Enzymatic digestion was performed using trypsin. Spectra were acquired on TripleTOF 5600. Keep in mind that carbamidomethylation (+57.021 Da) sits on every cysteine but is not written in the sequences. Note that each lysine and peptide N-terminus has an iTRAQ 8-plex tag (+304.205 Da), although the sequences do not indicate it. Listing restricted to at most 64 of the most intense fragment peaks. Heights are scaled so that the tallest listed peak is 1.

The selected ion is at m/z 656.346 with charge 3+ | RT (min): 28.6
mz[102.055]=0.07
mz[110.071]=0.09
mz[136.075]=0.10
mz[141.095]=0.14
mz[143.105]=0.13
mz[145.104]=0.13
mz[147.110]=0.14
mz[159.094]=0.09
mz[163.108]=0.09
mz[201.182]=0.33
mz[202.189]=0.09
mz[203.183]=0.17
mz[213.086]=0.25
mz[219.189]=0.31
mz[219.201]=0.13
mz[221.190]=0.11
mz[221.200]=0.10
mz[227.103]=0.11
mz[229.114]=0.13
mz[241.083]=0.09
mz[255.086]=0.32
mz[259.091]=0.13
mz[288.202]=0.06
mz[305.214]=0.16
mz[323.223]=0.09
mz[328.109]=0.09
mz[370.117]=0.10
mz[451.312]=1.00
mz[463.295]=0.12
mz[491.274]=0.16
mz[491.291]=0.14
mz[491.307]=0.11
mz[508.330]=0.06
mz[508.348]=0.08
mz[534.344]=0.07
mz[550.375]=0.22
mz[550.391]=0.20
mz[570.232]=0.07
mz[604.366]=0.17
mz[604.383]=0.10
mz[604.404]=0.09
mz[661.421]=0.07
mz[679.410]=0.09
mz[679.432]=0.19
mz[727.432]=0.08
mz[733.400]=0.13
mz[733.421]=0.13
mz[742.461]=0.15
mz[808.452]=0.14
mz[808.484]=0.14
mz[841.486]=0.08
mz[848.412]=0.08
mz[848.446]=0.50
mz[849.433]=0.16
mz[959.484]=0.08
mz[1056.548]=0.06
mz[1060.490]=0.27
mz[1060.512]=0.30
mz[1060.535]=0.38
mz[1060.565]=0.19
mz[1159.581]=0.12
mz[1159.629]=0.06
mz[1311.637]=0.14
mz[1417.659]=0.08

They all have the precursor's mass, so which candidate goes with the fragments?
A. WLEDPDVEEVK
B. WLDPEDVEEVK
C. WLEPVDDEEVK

A, WLEDPDVEEVK. Per candidate, the matched b and y ions number 11 for A, 9 for B and 9 for C.

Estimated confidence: 99%
Assignments: 102.055 = immonium E | 159.094 = immonium W | 305.214 = cleaved tag | 451.312 = y1 | 463.295 = a1 | 491.291 = b1 | 550.391 = y2 | 604.383 = b2 | 661.421 = y3-H2O | 679.432 = y3 | 733.421 = b3 | 808.484 = y4 | 848.446 = b4 | 1060.535 = b6 | 1159.581 = b7 | 1417.659 = b9